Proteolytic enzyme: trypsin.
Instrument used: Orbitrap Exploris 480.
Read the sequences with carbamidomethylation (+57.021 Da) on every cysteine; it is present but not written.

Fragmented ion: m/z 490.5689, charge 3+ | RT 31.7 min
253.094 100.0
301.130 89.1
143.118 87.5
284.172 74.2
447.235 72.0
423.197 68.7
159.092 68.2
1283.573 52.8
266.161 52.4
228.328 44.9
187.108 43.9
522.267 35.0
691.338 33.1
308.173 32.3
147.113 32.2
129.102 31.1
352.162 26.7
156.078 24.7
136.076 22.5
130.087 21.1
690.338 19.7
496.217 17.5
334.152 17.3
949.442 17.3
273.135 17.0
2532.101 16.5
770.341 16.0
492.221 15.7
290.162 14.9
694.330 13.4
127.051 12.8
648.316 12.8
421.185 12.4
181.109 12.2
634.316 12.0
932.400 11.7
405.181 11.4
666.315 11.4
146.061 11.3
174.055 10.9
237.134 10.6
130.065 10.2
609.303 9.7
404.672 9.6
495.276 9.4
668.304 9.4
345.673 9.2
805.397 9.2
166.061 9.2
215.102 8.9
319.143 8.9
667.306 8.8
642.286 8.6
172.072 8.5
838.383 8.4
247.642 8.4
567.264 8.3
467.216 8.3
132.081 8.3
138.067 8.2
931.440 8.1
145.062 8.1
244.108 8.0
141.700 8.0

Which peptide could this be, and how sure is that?
AVHDVSGNGWYHK, probability 99%

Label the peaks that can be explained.
129.102 is y1-H2O; 130.087 is y1-NH3; 136.076 is imm. Y; 143.118 is a2; 147.113 is y1; 159.092 is imm. W; 266.161 is y2-H2O; 284.172 is y2; 290.162 is b3-H2O; 308.173 is b3; 345.673 is y5^2; 352.162 is VHD internal; 423.197 is b4; 447.235 is y3; 522.267 is b5; 609.303 is b6; 648.316 is b7-H2O; 666.315 is b7; 690.338 is y5

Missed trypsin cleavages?
It has none.